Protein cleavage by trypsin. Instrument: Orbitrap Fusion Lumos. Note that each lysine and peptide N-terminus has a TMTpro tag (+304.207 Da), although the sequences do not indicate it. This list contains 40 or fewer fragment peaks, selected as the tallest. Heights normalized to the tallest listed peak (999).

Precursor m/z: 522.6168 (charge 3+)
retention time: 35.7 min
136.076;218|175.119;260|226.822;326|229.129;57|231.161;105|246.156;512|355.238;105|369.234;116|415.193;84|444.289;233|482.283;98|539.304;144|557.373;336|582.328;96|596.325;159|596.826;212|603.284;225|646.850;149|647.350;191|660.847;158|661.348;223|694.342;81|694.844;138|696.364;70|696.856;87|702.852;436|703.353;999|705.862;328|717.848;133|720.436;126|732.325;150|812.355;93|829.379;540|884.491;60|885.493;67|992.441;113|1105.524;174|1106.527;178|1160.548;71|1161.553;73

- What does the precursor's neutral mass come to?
  In daltons, 1564.829, from (m/z − 1.00728) × 3.

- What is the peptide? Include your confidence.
  - RLYPENNEAR (confidence 0.99)

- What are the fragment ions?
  {"175.119": "y1", "246.156": "y2", "603.284": "y5", "732.325": "y6", "829.379": "y7", "415.193": "y7²⁺", "992.441": "y8", "1105.524": "y9", "231.161": "b1²⁺", "369.234": "b3²⁺", "482.283": "b5²⁺", "539.304": "b6²⁺", "596.325": "b7²⁺", "660.847": "b8²⁺", "696.364": "b9²⁺", "229.129": "y2-NH3", "812.355": "y7-NH3", "557.373": "b2-NH3", "720.436": "b3-NH3", "136.076": "imm Y", "596.826": "b7²⁺ isotope", "661.348": "b8²⁺ isotope", "1106.527": "y9 isotope"}

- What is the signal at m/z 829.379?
  What appears at m/z 829.379 is y7, namely the last 7 residues (PENNEAR), charge 1+.

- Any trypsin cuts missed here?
  The missed-cleavage count is 1, with no cut after R1.

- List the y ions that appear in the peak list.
  y1, y2, y5, y6, y7, y8 and y9.